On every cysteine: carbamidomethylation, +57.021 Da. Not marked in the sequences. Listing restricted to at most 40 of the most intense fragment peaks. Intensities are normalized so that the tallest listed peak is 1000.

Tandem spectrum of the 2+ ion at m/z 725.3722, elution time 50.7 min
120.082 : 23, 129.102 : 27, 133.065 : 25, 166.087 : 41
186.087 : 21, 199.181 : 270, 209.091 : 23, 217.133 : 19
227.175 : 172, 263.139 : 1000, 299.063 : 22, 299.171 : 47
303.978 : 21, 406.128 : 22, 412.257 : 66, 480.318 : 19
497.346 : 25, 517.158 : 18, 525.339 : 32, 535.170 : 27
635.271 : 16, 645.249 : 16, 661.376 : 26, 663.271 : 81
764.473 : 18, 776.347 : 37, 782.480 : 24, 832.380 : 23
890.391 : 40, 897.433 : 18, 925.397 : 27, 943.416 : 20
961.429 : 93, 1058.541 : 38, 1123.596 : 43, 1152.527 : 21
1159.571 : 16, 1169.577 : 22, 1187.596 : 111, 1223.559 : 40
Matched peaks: 166.087 y1+ +F; 263.139 y2+ +P; 925.397 y7+; 1152.527 y9+ +NL; 1223.559 y10+ +A; 227.175 b2+ +LL; 412.257 b4+ +AN; 525.339 b5+ +L; 782.480 b7+ +KE; 1187.596 b10+ +M(ox)EE; 1159.571 y10-CH4SO+; 764.473 b7-H2O+; 1123.596 b10-CH4SO+; 1169.577 b10-H2O+; 199.181 a2+; 497.346 a5+; 186.087 AN internal; 299.171 LAN internal; 406.128 EM(ox)E internal; 535.170 EM(ox)EE internal; 120.082 imm. F
Rank 1: LLANLKEM(ox)EEPF [99%]
Theoretical neutral mass: 1448.7221 Da | Mass error: +5.3 ppm | Matched intensity: 78% | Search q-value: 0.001 | Source protein: Adenylosuccinate lyase (ADSL, P30566) | Protein positions: 271-282 | Measured neutral mass: 1448.730 Da | Order not shown by the fragments: K6-E7, M8-E10

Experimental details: The sample originates from Homo sapiens. Proteins were subjected to digestion with trypsin. Spectra from Q Exactive, fragmentation method HCD.